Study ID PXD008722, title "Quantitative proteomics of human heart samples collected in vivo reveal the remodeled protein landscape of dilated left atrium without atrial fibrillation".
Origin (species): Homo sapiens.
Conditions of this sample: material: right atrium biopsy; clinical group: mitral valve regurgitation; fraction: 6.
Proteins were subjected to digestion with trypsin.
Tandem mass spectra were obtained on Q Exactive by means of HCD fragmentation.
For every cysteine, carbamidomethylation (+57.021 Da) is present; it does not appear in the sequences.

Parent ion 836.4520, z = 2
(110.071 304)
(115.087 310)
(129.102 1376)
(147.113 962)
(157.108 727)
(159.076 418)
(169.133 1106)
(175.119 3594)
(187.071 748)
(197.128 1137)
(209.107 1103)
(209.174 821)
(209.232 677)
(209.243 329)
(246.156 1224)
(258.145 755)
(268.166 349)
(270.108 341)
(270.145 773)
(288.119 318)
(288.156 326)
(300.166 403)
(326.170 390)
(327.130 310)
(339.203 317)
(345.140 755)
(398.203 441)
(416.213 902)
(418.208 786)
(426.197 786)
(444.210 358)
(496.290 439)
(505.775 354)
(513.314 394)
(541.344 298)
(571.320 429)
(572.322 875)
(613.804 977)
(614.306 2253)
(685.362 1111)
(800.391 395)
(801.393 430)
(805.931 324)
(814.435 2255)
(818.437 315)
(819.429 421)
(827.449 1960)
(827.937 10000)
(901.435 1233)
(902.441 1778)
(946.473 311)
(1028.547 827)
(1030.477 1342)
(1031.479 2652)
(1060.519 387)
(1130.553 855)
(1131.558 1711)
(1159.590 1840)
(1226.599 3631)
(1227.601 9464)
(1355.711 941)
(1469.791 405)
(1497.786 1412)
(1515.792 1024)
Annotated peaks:
175.12 → y1 +R
246.16 → y2 +A
513.31 → y5 +PVA
946.47 → y9
1060.52 → y10 +N
1131.56 → y11 +A
1515.79 → y15
541.34 → b5
1028.55 → b10
1159.59 → b11 +M
1355.71 → b13 +PV
1497.79 → b15 +AA
157.11 → y1-H2O
300.17 → y3-NH3
496.29 → y5-NH3
505.78 → b10-H2O(2+)
1469.79 → a15
827.45 → prec-H2O(2+)
827.94 → prec-NH3(2+)
268.17 → int(PVA)
339.20 → int(PVAA)
Matches: {"RTALVANTSNMPVAAR": "99%"}
Mods: none
Elemental formula: C69H122N24O22S
Intensity explained: 38%
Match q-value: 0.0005
Protein: V-type proton ATPase catalytic subunit A (ATP6V1A, P38606)
Protein positions: 308-323
Species: Homo sapiens
Observed mass: 1670.889 Da
Probable second peptide in the scan: VGTGEPVETDNPVEAR (2+), giving b3 258.15, b5 444.21, y5 571.32, y6 685.36, y7 800.39, y8 901.44, y9 1030.48, y11 1226.60